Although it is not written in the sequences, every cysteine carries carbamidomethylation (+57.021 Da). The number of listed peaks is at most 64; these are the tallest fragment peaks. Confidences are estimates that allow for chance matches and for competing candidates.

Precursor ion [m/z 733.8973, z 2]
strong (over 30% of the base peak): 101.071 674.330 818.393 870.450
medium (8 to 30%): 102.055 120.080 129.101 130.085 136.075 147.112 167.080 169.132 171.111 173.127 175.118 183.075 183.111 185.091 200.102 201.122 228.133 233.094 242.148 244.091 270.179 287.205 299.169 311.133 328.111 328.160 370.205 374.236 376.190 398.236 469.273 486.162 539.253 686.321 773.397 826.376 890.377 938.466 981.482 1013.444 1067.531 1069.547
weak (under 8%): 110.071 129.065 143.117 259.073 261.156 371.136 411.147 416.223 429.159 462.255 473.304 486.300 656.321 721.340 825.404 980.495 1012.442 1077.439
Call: VGLQAQPVPDDTVK
How sure: 0.99
Modified residues: none; Formula: C64H107N17O22; Calculated monoisotopic mass: 1465.7777 Da; Precursor mass error: +1.6 ppm; Share of listed intensity explained: 47%; Bond coverage: 8 of 13; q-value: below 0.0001; Protein match: Ankyrin 3 (ANK3, A0A671XW42); Protein positions: 1070-1083; Order not fixed by the main ion series: V1-L3, P9-D10, D11-V13
Peak annotations: 101.071 -> Q immonium, 129.101 -> a2, 130.085 -> y1-NH3, 147.112 -> y1, 270.179 -> b3, 299.169 -> internal GLQ, 328.111 -> internal PDD, 328.160 -> internal QAQ, 370.205 -> internal GLQA, 398.236 -> b4, 429.159 -> internal PDDT, 462.255 -> y4, 469.273 -> b5, 656.321 -> y6-H2O, 674.330 -> y6, 773.397 -> y7, 870.450 -> y8, 980.495 -> y9-H2O, 981.482 -> y9-NH3, 1069.547 -> y10
Looks chimeric with: EMQDAGM[Oxidation]FYSNR, charge 2, m/z 732.80; its peaks: 175.118 -> y1, 376.190 -> y3, 539.253 -> y4, 686.321 -> y5, 890.377 -> y7

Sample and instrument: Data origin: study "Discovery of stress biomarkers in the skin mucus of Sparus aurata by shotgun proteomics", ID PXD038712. Material from Sparus aurata was analysed. Conditions of this sample: material: skin mucus; treatment: hypoxia. Protease for the digest: trypsin. Measurements were performed with Q Exactive as the instrument.